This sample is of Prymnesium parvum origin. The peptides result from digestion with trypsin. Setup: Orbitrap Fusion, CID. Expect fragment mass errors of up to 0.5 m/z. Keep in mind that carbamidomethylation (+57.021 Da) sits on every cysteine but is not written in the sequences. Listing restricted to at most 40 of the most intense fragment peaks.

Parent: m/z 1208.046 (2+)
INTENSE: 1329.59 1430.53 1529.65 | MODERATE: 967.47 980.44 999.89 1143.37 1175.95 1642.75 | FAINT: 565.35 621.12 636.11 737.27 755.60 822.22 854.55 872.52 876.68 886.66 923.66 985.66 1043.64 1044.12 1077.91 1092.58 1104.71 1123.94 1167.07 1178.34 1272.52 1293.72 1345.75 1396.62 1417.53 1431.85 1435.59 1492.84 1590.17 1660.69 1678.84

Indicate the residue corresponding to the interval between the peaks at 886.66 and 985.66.
The residue matching the gap of 99.00 is valine (V), residue mass 99.07.

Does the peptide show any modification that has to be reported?
Yes - oxidation on M19.

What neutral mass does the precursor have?
The value is 2414.077 Da, the product of (m/z − 1.00728) and 2.

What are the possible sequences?
ISESPCVLVTGEYGWTANM[Oxidation]ER - confident

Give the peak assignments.
1430.53: y12+, 1529.65: y13+, 1329.59: y11+, 980.44: y8+, 999.89: y17++, 1143.37: y9+ or b11+, 967.47: b9-H2O+, 1642.75: y14+, 1272.52: y10+ or b12+, 886.66: b8+, 1435.59: b13+, 1678.84: b15+, 1660.69: b15-H2O+, 737.27: y6+, 1043.64: y18++, 1417.53: b13-H2O+, 1492.84: b14+, 985.66: b9+, 565.35: y4+, 636.11: y5+, 822.22: y14++

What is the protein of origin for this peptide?
Histidine kinase/HSP90-like ATPase domain-containing protein (AB1Y20_015414, A0AB34JXP1), residues 700 to 720; the same sequence is also encoded elsewhere (other genes: 5).

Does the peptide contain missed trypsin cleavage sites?
Missed cleavages: none.